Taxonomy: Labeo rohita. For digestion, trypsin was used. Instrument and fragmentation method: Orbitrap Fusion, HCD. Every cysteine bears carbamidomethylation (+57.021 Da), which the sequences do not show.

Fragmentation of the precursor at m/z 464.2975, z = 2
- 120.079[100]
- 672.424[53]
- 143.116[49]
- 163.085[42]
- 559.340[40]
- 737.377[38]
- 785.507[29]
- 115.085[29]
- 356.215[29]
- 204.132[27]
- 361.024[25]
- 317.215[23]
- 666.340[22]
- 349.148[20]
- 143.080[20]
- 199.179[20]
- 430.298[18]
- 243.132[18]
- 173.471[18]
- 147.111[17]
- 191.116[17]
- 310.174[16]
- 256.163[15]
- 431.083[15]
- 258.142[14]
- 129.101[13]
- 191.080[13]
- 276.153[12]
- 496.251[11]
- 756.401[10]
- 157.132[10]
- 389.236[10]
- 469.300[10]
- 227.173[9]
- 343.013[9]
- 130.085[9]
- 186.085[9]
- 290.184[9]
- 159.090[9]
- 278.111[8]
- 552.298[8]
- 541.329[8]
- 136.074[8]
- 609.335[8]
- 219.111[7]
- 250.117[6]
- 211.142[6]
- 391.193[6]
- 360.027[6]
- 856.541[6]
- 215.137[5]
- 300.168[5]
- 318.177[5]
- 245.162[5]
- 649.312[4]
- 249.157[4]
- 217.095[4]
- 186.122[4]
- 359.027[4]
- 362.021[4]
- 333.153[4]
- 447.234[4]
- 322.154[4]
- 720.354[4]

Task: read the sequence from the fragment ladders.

For the precursor at m/z 464.2975 in charge state 2+, the neutral mass is 926.580 Da.

Series: y; read from: C-terminus; start: water plus a proton (19.018):
y1 147.111: +128.093 = K
y2 204.132: +57.021 = G
y3 317.215: +113.083 = L/I
y4 430.298: +113.083 = L/I
y5 559.340: +129.042 = E
y6 672.424: +113.084 = L/I
y7 785.507: +113.083 = L/I
y8 856.541: +71.034 = A
Last y -> MH+ (whole peptide): 71.05 = A

Beginning at a proton (1.007), read the b ions from the N-terminus:
b2 143.080: +142.073 = tentatively A + A
b3 256.163: +113.083 = L/I

The assignment is AALLELLGK, and calculation gives its mass as 926.580 Da. The masses do not tell L from I, so that choice is not read from the ladders.

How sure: very high
Matched peaks:
| m/z | ion |
|---|---|
| 115.09 | a2 |
| 129.10 | y1-H2O |
| 130.09 | y1-NH3 |
| 143.08 | b2 |
| 147.11 | y1 |
| 186.12 | y2-H2O |
| 204.13 | y2 |
| 256.16 | b3 |
| 317.22 | y3 |
| 356.22 | int LLE |
| 430.30 | y4 |
| 469.30 | int LLEL |
| 541.33 | y5-H2O |
| 559.34 | y5 |
| 672.42 | y6 |
| 785.51 | y7 |
| 856.54 | y8 |